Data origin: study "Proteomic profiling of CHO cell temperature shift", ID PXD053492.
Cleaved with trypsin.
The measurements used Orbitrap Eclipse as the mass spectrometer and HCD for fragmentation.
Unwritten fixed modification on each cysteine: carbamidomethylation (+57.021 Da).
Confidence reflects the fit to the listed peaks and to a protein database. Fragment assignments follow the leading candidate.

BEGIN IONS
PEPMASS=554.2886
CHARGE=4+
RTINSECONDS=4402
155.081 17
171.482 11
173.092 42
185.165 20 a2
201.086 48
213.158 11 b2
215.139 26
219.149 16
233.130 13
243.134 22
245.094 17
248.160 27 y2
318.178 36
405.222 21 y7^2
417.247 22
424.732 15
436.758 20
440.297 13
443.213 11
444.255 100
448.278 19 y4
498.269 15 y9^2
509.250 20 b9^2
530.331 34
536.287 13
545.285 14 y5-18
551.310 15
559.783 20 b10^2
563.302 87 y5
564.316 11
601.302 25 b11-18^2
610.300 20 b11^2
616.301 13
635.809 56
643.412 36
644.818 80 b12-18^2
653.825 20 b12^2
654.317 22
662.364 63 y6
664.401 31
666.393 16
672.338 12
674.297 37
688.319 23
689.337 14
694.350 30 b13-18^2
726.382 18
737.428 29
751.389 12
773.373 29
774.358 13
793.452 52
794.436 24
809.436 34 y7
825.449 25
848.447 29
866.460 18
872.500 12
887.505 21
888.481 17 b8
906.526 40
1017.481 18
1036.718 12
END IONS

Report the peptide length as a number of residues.
Its length is 20 residues.

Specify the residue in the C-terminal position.
That is lysine (K).

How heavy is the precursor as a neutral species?
2213.125 Da, which is the difference m/z − 1.00728 multiplied by 4.

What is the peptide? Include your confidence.
LVSNHSLHETTSVFVDSLTK (very strong)
Further peaks fit a co-eluting peptide: VKDTDDVPM[Oxidation]ILVGNK (3+), giving y3 = 318.178, y4 = 417.247, y5 = 530.331, y6 = 643.412, b6 = 674.297, y8 = 887.505